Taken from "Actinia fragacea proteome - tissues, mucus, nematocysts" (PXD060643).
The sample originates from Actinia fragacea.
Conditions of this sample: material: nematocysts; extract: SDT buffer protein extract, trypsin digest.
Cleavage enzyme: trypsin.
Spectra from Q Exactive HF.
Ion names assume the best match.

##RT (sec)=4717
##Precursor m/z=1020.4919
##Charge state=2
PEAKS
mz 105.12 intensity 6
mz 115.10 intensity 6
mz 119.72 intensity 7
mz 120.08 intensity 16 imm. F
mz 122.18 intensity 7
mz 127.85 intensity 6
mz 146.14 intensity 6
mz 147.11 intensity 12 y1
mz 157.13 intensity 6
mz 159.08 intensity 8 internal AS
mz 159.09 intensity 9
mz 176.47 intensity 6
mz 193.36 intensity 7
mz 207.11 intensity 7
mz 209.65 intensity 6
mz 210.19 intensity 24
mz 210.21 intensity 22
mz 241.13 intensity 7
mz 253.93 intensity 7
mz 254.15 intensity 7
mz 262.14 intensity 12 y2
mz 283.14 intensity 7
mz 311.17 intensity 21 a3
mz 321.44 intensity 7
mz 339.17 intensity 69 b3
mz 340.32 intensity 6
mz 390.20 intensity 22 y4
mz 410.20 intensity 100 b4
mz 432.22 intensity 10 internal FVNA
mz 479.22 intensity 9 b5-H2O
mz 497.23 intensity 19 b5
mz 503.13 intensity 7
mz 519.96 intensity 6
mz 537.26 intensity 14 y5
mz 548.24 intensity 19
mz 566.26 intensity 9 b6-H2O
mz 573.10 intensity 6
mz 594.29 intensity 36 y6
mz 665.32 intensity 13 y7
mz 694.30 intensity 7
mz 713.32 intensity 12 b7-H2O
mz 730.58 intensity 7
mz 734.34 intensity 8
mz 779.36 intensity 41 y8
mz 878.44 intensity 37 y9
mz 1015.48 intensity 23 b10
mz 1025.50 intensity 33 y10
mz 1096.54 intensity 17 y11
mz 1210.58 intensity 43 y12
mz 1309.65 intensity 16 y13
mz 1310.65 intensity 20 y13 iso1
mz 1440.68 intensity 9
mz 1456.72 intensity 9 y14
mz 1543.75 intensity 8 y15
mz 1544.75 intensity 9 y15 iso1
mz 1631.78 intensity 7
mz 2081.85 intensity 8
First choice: [-17.0265]-QNLASSFVNAFVNAGFGADK [0.99]
PTMs: cyclisation to pyroglutamate on the N-terminus
Elemental formula: C92H134N24O29
Precursor mass error: -2.7 ppm
Bond coverage: 16 of 19
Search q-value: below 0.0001
Source protein: 26S proteasome non-ATPase regulatory subunit 2 (LOC116287649, A0A6P8HCE6)
Protein positions: 359-378
Observed mass: 2038.969 Da